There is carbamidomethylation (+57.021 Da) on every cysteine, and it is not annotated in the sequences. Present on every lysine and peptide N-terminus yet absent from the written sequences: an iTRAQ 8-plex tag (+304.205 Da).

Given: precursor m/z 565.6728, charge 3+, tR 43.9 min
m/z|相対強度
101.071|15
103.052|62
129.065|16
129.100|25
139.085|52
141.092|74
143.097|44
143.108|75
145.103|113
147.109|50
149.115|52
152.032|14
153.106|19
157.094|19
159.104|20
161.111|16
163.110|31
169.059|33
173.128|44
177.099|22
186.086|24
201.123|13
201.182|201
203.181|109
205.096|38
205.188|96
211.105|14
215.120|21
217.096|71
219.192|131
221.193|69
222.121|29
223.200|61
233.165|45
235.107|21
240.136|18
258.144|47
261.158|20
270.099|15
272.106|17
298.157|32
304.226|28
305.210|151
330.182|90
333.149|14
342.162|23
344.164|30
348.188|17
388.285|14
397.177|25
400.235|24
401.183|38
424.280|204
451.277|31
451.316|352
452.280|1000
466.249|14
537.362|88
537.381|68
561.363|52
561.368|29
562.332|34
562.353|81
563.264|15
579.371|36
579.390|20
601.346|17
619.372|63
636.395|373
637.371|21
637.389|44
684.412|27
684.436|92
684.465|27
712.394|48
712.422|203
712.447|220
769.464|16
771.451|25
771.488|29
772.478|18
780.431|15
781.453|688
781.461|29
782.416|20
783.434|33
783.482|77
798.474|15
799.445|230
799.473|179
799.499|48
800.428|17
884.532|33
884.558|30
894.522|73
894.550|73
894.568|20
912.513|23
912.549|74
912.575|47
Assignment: FLFSLFGQK [99%]
Modified residues: only the fixed ones
Formula: C69[13C]14H127N17[15N]2O18
Mass error: -3.0 ppm
Species: Felis catus
Order not shown by the fragments: L2-F3
Peaks accounted for: Q immonium (101.071), internal SL-CO (173.128), internal GQ (186.086), internal SL (201.123), internal FG (205.096), internal FS-H2O (217.096), internal LF-CO (233.165), internal FS (235.107), internal LF (261.158), whole tag (305.210), internal LFS-H2O (330.182), internal LFS (348.188), a1 (424.280), y1 (451.316), b1 (452.280), a2 (537.362), y2-H2O (561.363), y2-NH3 (562.353), y2 (579.371), y3-NH3 (619.372), y3 (636.395), a3 (684.436), b3 (712.422), b4-H2O (781.453), y4 (783.482), b4 (799.473), b5-H2O (894.550), b5 (912.549)

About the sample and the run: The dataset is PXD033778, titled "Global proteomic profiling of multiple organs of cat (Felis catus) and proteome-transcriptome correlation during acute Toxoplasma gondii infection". The specimen is from Felis catus. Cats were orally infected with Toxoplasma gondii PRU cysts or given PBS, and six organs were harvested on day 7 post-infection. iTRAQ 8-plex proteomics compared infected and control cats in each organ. Experimental condition: time: 7 days post-infection. Enzymatic digestion was performed using trypsin. Note that the instrument was TripleTOF 5600.